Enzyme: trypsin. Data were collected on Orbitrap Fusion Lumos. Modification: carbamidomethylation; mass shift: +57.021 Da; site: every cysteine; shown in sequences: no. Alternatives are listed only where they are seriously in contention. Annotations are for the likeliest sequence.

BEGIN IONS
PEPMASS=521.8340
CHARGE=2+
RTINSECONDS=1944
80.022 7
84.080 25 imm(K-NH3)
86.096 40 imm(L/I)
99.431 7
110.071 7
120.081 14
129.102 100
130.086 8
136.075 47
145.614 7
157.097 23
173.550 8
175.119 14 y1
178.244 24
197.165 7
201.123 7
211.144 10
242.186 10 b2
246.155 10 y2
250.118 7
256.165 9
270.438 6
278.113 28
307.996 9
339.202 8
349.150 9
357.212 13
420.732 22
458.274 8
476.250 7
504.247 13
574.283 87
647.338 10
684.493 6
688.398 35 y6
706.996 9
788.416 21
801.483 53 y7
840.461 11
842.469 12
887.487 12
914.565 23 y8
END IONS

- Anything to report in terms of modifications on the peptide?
  No, none.

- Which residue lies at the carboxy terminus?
  R = arginine.

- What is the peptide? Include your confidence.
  {"KLISIIEAR": 0.99}

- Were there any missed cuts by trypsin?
  1, located after K1.

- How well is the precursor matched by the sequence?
  The calculated m/z comes out at 521.8346, for an error of -1.1 ppm.

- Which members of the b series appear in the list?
  b2.